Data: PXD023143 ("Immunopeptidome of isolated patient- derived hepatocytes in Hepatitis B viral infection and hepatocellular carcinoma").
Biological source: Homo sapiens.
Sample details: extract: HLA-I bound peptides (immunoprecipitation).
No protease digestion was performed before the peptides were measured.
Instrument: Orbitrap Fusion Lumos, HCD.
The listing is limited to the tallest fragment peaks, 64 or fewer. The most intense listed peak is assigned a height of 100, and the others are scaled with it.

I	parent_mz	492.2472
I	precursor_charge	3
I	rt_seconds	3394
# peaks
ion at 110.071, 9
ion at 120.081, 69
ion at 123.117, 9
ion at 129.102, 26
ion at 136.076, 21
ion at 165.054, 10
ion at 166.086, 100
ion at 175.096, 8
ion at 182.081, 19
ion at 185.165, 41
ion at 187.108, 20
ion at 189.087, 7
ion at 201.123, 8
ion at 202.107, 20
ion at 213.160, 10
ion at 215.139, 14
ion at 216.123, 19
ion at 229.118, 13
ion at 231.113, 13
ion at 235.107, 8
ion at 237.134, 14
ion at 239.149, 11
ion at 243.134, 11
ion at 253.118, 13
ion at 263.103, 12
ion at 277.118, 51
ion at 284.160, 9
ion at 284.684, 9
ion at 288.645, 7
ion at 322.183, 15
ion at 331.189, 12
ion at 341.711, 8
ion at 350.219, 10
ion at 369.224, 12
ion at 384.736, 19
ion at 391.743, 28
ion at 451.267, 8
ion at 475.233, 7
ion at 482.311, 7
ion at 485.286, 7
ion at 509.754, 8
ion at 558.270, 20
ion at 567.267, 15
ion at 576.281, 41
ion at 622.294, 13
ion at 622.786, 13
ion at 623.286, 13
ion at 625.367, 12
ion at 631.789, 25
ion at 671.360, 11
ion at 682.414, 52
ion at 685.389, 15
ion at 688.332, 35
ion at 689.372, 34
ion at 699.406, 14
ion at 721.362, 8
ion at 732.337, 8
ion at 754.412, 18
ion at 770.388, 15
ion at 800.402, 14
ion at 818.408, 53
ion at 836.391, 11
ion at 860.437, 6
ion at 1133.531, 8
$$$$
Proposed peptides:
1. VLEDGTKMKGYSF - 99%
Theoretical neutral mass: 1473.7174 Da | Bonds covered: 8 of 12 | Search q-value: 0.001 | Residues whose order the peaks leave open: G5-T6, M8-Y11
Fragment ions: 120.08 -> immonium F, 136.08 -> immonium Y, 166.09 -> y1, 185.17 -> a2, 213.16 -> b2, 235.11 -> y2-H2O, 253.12 -> y2, 509.75 -> y9²⁺, 567.27 -> y10²⁺, 622.79 -> y11-H2O²⁺, 623.29 -> y11-H2O²⁺ iso1, 631.79 -> y11²⁺, 688.33 -> y12²⁺, 732.34 -> y6, 860.44 -> y7, 1133.53 -> y10